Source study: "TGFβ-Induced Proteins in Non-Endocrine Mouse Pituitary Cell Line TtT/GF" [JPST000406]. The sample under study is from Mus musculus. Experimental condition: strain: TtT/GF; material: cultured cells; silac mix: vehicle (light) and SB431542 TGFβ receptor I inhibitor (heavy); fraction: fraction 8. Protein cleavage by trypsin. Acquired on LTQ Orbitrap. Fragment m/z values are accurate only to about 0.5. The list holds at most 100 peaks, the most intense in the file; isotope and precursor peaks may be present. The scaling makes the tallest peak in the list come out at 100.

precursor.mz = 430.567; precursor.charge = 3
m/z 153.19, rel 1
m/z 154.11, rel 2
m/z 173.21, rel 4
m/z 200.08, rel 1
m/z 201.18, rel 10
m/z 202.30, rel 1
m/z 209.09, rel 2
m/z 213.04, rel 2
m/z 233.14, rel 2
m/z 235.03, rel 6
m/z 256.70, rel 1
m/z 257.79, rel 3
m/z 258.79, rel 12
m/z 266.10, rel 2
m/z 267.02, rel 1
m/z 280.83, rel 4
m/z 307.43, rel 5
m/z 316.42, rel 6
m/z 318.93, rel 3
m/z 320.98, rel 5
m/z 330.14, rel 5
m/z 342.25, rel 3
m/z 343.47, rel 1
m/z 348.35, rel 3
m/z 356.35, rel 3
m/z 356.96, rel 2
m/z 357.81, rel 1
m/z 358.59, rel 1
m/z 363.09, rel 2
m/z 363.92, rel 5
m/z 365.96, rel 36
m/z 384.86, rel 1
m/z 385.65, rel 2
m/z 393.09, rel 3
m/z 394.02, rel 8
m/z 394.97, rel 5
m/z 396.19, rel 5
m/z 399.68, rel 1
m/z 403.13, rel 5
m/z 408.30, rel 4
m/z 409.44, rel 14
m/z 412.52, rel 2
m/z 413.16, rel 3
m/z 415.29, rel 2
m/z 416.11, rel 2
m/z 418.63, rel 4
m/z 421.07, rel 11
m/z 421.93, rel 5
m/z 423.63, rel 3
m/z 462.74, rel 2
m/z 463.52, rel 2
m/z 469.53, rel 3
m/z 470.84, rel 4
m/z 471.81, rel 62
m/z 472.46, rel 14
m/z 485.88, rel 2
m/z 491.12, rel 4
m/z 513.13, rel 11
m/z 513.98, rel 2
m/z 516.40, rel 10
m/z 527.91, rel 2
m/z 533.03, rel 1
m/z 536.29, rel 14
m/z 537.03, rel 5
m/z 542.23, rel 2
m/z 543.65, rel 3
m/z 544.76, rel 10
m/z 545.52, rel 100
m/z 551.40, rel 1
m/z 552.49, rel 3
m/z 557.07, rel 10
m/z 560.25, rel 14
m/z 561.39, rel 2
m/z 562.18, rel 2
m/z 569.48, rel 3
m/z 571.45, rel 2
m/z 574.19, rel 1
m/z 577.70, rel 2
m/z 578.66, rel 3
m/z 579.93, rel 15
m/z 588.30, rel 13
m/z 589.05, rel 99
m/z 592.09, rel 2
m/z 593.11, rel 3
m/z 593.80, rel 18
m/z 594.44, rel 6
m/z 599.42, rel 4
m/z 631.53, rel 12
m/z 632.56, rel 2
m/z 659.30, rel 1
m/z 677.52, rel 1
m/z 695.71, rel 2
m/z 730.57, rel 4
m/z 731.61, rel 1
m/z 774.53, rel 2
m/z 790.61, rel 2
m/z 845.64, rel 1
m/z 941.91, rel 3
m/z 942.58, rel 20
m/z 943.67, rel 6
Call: ISM(+15.99)PDVDLHIK(+6.02) - low / ISM(+15.99)PDVDLHLK(+6.02) - low
Mass alone cannot separate the I and L versions.
Neutral mass: 1288.679 Da
Ions assigned (best match): a2 at 173.21, b2 at 201.18, y4²⁺ at 258.79, y5²⁺ at 316.42, y6²⁺ at 365.96, y8²⁺ at 471.81, b9²⁺ at 513.13, y4 at 516.40, y9-H2O²⁺ at 536.29, b5-H2O at 542.23, y9²⁺ at 545.52, b5 at 560.25, b5 iso1 at 561.39, b10²⁺ at 569.48, y10-H2O²⁺ at 579.93, y10²⁺ at 589.05, y5 at 631.53, y5 iso1 at 632.56, y6 at 730.57, y6 iso1 at 731.61, y8 at 942.58, y8 iso1 at 943.67